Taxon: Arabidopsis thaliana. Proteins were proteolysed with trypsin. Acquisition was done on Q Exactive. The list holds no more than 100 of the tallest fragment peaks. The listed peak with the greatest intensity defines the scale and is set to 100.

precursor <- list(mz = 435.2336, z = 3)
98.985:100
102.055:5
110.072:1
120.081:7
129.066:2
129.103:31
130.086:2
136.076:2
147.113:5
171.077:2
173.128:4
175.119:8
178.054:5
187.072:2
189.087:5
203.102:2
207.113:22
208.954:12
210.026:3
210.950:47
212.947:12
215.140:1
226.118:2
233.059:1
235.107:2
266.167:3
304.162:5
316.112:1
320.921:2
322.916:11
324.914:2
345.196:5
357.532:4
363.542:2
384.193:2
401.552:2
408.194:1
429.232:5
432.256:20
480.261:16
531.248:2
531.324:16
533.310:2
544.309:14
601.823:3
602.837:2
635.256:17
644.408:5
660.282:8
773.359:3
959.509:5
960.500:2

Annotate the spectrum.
[(175.119, "y1+"), (304.162, "y2+"), (432.256, "y3+"), (531.324, "y4+"), (266.167, "y4++"), (644.408, "y5+"), (959.509, "y8+"), (480.261, "y8++"), (544.309, "y9++"), (601.823, "y10++"), (401.552, "y10+++"), (660.282, "b6+"), (773.359, "b7+"), (384.193, "b4-H2O+"), (189.087, "a2+"), (429.232, "p-H2O+++"), (316.112, "int GEE"), (102.055, "imm(E)")]

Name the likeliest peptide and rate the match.
TDKGEEIVKER
Confidence: 99%
Next best: none found